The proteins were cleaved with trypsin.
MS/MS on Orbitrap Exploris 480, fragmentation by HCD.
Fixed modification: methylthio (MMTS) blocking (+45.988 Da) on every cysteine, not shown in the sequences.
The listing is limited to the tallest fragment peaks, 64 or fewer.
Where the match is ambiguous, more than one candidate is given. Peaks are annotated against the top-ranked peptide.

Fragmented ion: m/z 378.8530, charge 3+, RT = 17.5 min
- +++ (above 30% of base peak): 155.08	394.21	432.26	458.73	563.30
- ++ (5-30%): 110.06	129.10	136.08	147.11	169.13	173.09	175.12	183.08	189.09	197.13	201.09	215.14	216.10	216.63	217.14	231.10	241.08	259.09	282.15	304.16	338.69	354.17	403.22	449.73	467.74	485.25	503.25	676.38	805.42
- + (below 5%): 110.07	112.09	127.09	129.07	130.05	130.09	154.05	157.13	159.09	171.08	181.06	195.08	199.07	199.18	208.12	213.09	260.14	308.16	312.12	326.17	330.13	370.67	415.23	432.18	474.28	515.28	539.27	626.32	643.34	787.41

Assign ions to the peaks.
y1 +R (175.12), y2 +E (304.16), y3 +K (432.26), y3^2 (216.63), y4 +M (563.30), y4^2 (282.15), y5 +L (676.38), y5^2 (338.69), y6 +E (805.42), y6^2 (403.22), y7^2 +E (467.74), y8^2 +A (503.25), b2 +EA (201.09), b3 +E (330.13), y3-NH3 (415.23), y3-NH3^2 (208.12), y6-H2O (787.41), y6-H2O^2 (394.21), y7-H2O^2 (458.73), b2-H2O (183.08), b3-H2O (312.12), a2 (173.09), internal-EE-CO (231.10), internal-EE-H2O (241.08), internal-EE (259.09), internal-MK (260.14), imm R-NH3 (112.09)

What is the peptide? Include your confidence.
EAEELMKER
Certainty: 99%

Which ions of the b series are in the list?
b2 and b3.

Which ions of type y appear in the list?
y1, y2, y3, y4, y5, y6, y7 and y8.